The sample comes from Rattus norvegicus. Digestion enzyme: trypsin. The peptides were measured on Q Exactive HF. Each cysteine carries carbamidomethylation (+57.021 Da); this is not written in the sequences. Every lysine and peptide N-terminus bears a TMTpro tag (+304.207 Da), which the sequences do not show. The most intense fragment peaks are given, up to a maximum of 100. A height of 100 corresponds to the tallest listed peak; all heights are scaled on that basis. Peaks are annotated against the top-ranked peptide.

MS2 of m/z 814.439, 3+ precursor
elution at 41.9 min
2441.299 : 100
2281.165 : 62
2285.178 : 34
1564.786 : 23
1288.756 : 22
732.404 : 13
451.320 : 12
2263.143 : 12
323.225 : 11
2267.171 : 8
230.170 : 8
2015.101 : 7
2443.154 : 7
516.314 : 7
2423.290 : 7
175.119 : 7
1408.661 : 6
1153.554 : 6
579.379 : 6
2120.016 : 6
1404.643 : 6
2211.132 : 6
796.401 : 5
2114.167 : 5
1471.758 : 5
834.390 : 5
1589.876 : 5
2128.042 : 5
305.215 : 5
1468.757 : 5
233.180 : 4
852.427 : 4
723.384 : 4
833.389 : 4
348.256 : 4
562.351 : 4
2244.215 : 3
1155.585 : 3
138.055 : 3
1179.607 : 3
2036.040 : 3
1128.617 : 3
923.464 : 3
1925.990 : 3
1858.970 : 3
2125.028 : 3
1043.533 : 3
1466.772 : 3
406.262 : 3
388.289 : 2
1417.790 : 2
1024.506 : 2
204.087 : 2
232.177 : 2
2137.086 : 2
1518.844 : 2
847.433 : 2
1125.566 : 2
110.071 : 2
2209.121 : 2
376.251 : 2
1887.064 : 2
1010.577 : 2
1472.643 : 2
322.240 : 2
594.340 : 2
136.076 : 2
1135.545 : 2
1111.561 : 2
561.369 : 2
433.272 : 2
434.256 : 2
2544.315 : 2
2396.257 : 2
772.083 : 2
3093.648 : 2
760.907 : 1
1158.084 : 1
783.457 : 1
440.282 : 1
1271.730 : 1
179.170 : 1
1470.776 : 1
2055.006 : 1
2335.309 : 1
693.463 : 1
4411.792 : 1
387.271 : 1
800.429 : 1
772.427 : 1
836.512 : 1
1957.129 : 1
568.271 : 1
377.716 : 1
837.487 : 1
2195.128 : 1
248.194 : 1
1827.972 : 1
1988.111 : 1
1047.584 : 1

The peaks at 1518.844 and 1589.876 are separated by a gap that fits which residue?
The difference is 71.032, which corresponds to alanine (A), residue mass 71.037.

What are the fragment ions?
m/z 175.119: y1 +R
m/z 387.271: y3 +VL
m/z 516.314: y4 +E
m/z 1288.756: y8
m/z 1417.790: y9 +E
m/z 1518.844: y10 +T
m/z 1589.876: y11 +A
m/z 2036.040: y15
m/z 406.262: b1 +T
m/z 594.340: b3 +ST
m/z 723.384: b4 +E
m/z 852.427: b5 +E
m/z 923.464: b6 +A
m/z 1024.506: b7 +T
m/z 1153.554: b8 +E
m/z 1925.990: b12
m/z 2267.171: b15 +EVL
m/z 1271.730: y8-NH3
m/z 1135.545: b8-H2O
m/z 2137.086: b14-NH3
m/z 2441.299: prec
m/z 305.215: cleaved tag

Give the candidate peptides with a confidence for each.
TSTEEATEPQKDEVLR, probability 0.99

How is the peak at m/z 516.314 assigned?
m/z 516.314 is labelled y4, which refers to the last 4 residues (EVLR), charge 1+.

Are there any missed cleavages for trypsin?
Total missed: 1 (after K11).